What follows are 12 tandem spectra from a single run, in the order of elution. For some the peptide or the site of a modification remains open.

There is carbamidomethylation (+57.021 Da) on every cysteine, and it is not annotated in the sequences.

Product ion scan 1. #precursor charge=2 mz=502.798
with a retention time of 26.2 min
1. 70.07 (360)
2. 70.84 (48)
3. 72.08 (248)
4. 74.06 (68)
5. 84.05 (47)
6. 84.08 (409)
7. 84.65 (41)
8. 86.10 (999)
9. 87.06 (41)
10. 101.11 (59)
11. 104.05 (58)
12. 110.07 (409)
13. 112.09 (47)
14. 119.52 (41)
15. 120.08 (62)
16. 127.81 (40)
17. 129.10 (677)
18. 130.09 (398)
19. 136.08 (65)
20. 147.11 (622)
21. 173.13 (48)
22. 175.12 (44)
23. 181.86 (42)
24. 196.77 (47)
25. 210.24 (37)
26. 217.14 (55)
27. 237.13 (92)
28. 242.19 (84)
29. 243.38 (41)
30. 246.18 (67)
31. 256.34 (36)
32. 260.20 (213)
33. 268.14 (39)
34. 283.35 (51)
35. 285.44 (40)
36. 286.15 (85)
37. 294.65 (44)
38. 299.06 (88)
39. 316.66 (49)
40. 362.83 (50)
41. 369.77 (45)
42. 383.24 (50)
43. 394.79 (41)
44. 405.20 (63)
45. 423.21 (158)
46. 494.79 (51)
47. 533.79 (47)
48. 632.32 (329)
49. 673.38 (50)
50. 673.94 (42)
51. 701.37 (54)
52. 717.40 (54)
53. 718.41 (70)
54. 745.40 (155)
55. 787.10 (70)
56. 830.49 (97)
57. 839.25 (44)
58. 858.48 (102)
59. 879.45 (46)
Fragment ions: none made
Shortlist: none found

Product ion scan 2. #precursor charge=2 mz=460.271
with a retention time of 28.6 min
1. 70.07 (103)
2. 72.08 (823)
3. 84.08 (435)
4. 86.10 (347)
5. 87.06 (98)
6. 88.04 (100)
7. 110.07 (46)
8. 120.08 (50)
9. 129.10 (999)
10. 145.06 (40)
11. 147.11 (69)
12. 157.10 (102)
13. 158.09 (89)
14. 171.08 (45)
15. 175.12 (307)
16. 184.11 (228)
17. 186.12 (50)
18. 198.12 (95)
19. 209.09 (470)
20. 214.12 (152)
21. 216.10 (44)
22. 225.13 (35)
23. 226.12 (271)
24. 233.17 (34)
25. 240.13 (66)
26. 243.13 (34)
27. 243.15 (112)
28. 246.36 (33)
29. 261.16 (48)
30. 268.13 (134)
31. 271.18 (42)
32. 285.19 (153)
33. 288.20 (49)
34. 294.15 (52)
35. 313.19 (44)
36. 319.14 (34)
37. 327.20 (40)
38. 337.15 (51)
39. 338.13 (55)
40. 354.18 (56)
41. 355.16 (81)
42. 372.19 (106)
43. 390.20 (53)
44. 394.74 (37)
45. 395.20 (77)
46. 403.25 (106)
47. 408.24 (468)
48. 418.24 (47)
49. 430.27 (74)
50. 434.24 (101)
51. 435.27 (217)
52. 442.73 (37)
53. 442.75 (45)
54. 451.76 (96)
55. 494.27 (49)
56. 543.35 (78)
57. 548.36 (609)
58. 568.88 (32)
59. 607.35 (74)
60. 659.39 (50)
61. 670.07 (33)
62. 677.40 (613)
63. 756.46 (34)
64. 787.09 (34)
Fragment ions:
175.12	y1
288.20	y2
435.27	y3
548.36	y4
677.40	y5
403.25	y6(2+)
243.15	b2
372.19	b3
158.09	y1-NH3
271.18	y2-NH3
418.24	y3-NH3
659.39	y5-H2O
394.74	y6-NH3(2+)
225.13	b2-H2O
226.12	b2-NH3
354.18	b3-H2O
355.16	b3-NH3
87.06	a1
451.76	p-NH3(2+)
390.20	internal-EIF
84.08	K-NH3 immonium
86.10	L/I immonium
120.08	F immonium
Shortlist:
- NKEIFLR | probable, 95%

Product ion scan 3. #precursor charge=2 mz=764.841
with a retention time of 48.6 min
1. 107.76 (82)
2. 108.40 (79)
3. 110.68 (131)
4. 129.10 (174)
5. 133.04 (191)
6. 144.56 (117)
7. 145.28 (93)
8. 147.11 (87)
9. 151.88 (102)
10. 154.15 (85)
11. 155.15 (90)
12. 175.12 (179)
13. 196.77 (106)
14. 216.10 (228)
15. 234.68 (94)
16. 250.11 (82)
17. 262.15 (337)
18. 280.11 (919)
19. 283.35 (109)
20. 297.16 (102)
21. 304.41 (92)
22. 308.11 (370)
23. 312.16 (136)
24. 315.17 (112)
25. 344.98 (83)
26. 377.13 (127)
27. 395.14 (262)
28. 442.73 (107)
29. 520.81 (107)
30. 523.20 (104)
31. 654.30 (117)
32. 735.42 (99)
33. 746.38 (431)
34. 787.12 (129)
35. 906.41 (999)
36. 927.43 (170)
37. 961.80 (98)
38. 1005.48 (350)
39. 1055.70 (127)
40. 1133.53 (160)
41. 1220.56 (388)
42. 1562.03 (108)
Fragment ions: none made
Shortlist: no reliable match

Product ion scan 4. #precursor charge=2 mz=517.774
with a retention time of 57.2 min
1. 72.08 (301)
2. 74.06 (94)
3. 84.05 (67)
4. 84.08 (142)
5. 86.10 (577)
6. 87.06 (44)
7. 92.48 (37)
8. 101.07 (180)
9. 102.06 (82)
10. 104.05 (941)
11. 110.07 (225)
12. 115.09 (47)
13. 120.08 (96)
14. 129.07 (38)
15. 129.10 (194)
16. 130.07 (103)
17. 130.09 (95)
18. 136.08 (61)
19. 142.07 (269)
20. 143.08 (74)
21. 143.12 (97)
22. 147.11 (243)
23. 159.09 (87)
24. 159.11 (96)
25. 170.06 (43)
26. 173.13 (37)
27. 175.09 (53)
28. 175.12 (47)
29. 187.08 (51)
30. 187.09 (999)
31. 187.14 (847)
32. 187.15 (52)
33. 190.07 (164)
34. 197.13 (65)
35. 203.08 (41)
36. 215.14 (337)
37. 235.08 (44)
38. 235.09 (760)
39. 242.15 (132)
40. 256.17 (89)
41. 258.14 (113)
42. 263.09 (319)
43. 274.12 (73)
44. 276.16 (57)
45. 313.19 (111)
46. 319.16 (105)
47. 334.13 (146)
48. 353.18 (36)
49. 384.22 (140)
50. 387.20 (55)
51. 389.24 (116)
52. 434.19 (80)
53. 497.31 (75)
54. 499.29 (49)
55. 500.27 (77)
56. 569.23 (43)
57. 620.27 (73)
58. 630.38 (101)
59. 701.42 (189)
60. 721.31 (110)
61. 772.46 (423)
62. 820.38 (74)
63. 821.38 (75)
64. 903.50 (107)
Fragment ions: none made
Shortlist: not identified

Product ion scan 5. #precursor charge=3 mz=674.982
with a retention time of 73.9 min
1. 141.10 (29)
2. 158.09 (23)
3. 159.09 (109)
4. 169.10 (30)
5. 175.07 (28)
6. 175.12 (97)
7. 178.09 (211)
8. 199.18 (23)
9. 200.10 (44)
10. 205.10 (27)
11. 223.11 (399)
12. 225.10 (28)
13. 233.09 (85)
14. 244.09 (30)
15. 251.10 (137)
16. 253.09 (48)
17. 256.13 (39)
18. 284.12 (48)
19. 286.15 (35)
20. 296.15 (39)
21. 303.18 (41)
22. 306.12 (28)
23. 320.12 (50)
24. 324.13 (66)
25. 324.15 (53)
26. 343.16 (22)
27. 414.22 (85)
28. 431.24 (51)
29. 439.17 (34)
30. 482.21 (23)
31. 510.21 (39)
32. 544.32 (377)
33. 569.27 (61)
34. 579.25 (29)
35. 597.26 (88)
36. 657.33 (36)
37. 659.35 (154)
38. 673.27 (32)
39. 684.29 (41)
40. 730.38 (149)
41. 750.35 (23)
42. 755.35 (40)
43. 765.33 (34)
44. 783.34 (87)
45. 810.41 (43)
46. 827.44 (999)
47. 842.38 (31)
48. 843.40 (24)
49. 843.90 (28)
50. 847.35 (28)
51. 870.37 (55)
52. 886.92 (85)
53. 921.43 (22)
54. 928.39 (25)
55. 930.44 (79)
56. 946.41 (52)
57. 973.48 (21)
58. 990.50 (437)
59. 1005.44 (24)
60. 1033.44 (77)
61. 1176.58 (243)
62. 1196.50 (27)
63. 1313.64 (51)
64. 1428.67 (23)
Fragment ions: none made
Shortlist: none found

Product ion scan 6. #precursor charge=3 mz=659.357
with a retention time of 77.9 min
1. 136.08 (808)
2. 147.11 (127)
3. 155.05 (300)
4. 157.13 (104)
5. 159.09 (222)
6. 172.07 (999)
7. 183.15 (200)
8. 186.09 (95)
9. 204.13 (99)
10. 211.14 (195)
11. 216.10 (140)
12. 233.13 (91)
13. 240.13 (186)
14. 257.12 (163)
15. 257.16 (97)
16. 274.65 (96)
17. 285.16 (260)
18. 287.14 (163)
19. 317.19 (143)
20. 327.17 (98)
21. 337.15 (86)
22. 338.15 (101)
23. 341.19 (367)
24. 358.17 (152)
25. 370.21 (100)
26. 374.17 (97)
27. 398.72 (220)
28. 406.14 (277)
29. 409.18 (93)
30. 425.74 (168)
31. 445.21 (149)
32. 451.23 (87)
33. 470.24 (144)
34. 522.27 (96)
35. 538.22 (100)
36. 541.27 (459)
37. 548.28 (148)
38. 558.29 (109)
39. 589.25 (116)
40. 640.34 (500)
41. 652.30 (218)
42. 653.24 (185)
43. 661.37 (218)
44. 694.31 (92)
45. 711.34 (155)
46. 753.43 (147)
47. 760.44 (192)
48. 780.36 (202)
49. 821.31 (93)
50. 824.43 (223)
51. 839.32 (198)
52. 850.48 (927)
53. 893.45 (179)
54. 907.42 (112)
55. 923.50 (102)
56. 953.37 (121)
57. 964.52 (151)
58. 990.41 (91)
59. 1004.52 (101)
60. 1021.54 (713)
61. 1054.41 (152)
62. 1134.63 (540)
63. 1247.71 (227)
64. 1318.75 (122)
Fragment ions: none made
Shortlist: no reliable match
Several fragments fit a peptide of similar m/z: YPIEHGIITNWDDM(ox)EK (3+, m/z 659.64): y1 147.11, y4 538.22, y5 653.24, y6 839.32, b8 923.50, y7 953.37, y8 1054.41

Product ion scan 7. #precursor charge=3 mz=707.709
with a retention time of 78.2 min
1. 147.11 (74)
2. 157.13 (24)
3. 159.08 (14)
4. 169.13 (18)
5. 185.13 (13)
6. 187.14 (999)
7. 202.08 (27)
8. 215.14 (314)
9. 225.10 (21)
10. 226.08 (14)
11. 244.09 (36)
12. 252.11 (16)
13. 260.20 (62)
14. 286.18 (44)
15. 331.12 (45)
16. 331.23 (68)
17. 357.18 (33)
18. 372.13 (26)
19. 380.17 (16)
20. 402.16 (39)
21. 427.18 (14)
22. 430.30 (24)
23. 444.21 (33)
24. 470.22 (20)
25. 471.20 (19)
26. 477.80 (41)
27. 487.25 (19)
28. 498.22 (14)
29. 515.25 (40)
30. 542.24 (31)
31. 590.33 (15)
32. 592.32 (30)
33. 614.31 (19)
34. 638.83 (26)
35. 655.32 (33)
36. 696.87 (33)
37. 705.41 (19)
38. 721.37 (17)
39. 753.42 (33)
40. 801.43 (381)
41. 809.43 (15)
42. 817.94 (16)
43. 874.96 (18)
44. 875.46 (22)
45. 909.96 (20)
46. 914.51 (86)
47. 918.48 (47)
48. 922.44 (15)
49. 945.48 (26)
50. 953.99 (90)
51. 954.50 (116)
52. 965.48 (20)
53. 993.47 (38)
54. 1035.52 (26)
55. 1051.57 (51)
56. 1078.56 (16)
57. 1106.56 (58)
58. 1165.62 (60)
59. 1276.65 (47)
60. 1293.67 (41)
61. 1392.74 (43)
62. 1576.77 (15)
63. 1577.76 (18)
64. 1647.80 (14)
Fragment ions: none made
Shortlist: no peptide assigned

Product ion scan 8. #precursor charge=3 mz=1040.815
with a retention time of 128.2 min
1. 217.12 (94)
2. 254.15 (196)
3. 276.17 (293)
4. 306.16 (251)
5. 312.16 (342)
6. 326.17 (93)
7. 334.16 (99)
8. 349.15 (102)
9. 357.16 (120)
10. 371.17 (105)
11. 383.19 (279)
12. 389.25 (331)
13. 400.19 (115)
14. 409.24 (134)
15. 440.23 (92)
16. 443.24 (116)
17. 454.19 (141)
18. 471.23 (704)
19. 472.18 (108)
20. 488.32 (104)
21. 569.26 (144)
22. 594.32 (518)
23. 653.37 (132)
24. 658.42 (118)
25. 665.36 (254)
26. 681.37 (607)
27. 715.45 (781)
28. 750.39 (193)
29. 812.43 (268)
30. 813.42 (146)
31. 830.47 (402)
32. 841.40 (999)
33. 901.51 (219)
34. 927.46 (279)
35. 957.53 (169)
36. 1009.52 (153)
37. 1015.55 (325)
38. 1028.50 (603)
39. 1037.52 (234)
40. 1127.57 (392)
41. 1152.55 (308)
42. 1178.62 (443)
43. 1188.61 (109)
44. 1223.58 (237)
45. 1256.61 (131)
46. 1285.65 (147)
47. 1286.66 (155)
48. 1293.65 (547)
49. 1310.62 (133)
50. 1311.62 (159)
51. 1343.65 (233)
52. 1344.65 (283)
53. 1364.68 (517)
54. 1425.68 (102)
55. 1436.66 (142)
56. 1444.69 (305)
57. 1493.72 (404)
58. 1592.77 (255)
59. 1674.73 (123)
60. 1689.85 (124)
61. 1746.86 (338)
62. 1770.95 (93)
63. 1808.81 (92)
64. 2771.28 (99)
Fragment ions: none made
Shortlist: no peptide assigned

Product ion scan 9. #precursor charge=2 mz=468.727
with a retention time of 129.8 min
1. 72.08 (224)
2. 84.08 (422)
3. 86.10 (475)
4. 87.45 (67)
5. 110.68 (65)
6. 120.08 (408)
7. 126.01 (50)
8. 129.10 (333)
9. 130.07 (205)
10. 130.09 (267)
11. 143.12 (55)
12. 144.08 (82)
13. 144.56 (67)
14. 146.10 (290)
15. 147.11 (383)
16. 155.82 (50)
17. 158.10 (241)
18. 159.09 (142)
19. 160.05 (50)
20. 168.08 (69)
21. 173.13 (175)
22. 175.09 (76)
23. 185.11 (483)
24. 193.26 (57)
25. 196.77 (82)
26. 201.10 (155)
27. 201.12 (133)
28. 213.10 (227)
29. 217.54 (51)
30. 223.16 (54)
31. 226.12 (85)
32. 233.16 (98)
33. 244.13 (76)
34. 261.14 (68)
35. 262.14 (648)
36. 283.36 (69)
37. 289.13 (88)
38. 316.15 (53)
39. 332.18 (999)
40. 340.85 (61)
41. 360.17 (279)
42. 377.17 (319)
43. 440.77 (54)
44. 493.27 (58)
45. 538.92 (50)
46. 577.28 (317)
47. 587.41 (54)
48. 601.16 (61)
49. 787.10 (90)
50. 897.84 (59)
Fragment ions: none made
Shortlist: no reliable match

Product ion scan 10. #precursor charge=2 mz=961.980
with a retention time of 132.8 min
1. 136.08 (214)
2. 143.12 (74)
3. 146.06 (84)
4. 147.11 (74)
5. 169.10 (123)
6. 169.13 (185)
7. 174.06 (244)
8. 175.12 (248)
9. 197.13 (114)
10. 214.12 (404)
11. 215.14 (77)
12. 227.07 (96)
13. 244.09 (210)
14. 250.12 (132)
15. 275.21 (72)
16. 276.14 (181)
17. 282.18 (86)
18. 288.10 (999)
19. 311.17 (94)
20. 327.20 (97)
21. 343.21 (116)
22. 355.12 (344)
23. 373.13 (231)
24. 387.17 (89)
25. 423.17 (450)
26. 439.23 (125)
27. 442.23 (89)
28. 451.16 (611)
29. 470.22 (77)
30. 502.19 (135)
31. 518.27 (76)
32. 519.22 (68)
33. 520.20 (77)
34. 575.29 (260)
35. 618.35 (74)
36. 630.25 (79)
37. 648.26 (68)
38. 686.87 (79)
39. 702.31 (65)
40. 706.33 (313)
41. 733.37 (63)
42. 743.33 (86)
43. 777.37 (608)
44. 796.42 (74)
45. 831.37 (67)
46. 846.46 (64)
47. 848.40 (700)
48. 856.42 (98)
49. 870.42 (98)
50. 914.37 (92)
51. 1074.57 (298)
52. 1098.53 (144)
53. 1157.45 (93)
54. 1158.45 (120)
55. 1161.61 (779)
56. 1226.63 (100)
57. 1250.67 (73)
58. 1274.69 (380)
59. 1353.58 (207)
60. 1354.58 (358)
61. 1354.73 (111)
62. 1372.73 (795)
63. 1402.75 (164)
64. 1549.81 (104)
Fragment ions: none made
Shortlist: no reliable match

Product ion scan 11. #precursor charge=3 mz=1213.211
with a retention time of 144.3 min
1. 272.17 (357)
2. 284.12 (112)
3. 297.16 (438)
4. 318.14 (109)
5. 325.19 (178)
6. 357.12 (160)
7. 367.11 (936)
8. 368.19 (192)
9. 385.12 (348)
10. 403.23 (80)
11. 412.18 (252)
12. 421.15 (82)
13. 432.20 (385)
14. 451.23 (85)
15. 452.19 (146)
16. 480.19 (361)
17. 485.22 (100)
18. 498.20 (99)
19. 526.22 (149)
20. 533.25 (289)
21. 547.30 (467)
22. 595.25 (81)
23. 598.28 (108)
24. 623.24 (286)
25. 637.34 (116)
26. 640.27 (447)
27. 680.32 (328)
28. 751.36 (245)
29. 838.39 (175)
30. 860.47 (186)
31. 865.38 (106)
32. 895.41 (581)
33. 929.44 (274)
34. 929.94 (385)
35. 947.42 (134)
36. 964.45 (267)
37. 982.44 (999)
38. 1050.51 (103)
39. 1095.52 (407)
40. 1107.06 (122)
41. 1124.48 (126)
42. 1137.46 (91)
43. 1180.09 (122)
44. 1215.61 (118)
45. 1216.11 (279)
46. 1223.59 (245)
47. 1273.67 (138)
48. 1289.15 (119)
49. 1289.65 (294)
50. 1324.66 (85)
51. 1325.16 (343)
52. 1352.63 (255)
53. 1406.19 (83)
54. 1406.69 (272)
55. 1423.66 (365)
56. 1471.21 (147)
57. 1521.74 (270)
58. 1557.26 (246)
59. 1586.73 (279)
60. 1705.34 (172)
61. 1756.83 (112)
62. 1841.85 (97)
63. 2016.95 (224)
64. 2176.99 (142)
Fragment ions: none made
Shortlist: unassigned

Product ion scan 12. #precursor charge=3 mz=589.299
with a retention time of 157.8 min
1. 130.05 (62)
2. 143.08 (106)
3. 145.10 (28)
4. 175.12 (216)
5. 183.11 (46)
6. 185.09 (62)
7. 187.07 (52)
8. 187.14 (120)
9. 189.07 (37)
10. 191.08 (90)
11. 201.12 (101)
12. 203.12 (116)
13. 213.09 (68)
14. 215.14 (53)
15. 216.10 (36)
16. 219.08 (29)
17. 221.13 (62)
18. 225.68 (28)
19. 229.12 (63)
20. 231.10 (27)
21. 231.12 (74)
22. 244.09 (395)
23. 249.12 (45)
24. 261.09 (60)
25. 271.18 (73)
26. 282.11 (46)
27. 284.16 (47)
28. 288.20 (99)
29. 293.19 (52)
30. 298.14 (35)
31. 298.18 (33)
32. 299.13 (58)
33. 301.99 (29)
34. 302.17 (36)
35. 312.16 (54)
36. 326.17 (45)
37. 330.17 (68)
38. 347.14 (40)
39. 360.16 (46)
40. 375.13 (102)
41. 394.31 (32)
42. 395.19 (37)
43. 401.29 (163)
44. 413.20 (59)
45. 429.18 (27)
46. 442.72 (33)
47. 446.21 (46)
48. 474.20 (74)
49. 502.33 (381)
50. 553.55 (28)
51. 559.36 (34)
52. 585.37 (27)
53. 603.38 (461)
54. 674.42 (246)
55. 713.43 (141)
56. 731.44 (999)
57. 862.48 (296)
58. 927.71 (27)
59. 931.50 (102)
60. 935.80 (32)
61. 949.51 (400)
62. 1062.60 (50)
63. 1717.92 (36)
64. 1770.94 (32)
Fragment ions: none made
Shortlist: unassigned

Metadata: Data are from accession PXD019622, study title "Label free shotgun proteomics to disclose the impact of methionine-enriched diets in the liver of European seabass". Derived from Dicentrarchus labrax. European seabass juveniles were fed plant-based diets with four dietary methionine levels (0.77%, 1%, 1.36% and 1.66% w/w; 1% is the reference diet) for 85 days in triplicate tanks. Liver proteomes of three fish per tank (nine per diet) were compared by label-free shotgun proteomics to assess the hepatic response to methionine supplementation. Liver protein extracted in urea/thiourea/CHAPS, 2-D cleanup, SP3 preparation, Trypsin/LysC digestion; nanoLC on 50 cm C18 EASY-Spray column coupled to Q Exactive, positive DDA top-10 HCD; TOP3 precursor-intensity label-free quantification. Experimental condition: material: liver; time: 85 days of feeding. Proteolytic enzyme: trypsin. The data come from Q Exactive.